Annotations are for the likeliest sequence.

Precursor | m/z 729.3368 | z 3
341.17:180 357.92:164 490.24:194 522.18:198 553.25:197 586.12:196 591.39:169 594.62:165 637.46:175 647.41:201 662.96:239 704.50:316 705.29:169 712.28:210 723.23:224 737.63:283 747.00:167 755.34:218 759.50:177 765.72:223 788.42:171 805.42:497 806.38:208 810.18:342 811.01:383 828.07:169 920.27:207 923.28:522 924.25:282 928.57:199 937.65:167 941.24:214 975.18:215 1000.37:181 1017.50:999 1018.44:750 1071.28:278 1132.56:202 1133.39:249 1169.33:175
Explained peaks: {"553.25": "b(5)", "704.50": "y(6)", "723.23": "b(7)-H2O or y(13)^2+", "788.42": "y(7)-NH3", "805.42": "y(7)", "806.38": "y(7) isotope", "810.18": "b(8)-H2O", "920.27": "y(8)", "923.28": "b(9)-H2O", "924.25": "b(9)-H2O isotope", "1017.50": "y(9)", "1018.44": "y(9) isotope", "1132.56": "y(10)", "1169.33": "b(11)"}
Likeliest peptide: RGS(+79.97)GDTSSLIDPDTSLSELR
Assignment confidence: 0.65
Close rivals: RGSGDT(+79.97)SSLIDPDTSLSELR 0.15; RGSGDTS(+79.97)SLIDPDTSLSELR 0.15

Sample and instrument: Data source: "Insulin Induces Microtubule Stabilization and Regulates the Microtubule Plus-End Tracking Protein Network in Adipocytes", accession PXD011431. Species listed for the study: Rattus norvegicus and Mus musculus. The fragment scans are low resolution (about ±0.5 m/z).